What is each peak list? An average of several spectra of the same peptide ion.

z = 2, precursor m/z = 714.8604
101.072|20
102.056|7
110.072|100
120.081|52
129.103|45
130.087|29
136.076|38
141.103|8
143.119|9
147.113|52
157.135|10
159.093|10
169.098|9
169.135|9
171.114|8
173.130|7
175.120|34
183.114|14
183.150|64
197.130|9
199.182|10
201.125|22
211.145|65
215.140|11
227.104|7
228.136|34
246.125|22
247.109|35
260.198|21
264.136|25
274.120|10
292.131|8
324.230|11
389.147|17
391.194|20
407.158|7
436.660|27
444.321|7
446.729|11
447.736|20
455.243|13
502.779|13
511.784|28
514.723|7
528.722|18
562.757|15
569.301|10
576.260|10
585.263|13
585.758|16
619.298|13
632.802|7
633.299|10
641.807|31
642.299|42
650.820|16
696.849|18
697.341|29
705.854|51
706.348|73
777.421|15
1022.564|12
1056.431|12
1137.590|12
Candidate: QYDINEAIALLK and a potassium ion in place of a proton (+37.956 Da), position not fixed by the fragments
ID confidence: 99%
From protein: Large ribosomal subunit protein uL1 (rplA, P0A7L0)
Fragment ions:
706.348  precursor-NH3++
147.113  y1
705.854  precursor-H2O++
129.103  y1-H2O
136.076  Y immonium
228.136  internal IN
130.087  y1-NH3
511.784  y9++
264.136  a2
260.198  y2
101.072  a1
389.147  b3-H2O
650.820  y11++
777.421  y7-H2O
502.779  y9-H2O++
455.243  y8++
1137.590  y10
1022.564  y9
1056.431  b9
446.729  y8-NH3++
569.301  y10++
274.120  b2-H2O
292.131  b2
444.321  y4
407.158  b3

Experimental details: In terms of species, the sample is from Escherichia coli. Method used for fragmentation: HCD.